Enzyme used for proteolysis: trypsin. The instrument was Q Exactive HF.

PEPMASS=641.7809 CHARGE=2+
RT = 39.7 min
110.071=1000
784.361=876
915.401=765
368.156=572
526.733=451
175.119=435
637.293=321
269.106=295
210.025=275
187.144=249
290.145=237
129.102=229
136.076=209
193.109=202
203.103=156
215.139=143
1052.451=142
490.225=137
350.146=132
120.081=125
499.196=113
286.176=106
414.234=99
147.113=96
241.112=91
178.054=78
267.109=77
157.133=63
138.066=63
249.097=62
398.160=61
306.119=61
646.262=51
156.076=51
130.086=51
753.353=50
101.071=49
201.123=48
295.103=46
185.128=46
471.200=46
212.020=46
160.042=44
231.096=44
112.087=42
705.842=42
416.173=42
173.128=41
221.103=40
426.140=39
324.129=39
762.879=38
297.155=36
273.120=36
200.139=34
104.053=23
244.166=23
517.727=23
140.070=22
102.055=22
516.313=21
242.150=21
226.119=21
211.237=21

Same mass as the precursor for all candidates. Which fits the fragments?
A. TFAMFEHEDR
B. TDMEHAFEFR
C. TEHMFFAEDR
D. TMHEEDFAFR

Choose C, TEHMFFAEDR.

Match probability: 0.99
Fragment annotation: 102.055 immonium E, 104.053 immonium M, 110.071 immonium H, 112.087 immonium R-NH3, 120.081 immonium F, 175.119 y1+, 203.103 a2+, 231.096 b2+, 241.112 int. HM-CO, 249.097 int. EH-H2O, 267.109 int. EH, 269.106 int. HM, 273.120 y2-NH3+, 290.145 y2+, 350.146 b3-H2O+, 368.156 b3+, 416.173 int. HMF, 471.200 a4+, 490.225 y4+, 499.196 b4+, 517.727 y8-H2O++, 526.733 y8++, 637.293 y5+, 646.262 b5+, 784.361 y6+, 915.401 y7+, 1052.451 y8+